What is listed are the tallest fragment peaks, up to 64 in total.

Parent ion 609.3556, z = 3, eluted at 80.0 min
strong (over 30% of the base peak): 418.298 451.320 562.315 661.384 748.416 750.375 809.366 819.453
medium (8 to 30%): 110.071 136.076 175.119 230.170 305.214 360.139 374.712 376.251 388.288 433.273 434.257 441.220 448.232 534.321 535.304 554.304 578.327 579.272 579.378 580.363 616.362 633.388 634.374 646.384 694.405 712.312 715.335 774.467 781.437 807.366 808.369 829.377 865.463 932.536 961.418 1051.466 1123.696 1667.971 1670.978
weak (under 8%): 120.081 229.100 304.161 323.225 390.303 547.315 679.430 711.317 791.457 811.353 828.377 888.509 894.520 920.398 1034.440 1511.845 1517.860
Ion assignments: 451.32 [y(1)], 579.38 [y(2)], 694.41 [y(3)], 781.44 [y(4)], 894.52 [y(5)], 646.38 [y(9)^2], 434.26 [b(1)], 535.30 [b(2)], 634.37 [b(3)], 748.42 [b(4)], 819.45 [b(5)], 932.54 [b(6)], 616.36 [b(3)-H2O], 791.46 [a(5)], 305.21 [intact tag]
Shortlist:
- [+304.2071]-ETVNALISDQK[+304.2071] - high
Modifications: a TMTpro tag on the N-terminus and a TMTpro tag on K11; Molecular formula: C67[13C]14H138N16[15N]4O26; Calculated monoisotopic mass: 1825.0442 Da; Mass error: +0.4 ppm; Bonds covered: 10 of 10; Source protein: Lysine-specific demethylase 3B (Kdm3b, Q6ZPY7); Position in protein: 177-187; Observed mass: 1825.045 Da; Order taken from the database: none
Probable second peptide in the scan: [+304.2071]-LC[+57.0215]GDLMNC[+57.0215]LHER [z=3] - 175.12 [y(1)], 304.16 [y(2)], 441.22 [y(3)], 554.30 [y(4)], 578.33 [b(2)], 750.38 [b(4)], 828.38 [y(6)]

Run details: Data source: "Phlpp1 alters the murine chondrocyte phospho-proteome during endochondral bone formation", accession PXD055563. Sample organism: Mus musculus. Sample conditions: material: chondrocytes; extract: total protein (unenriched); fraction: 04. Proteins were subjected to digestion with trypsin. The instrument used was Orbitrap Fusion Lumos.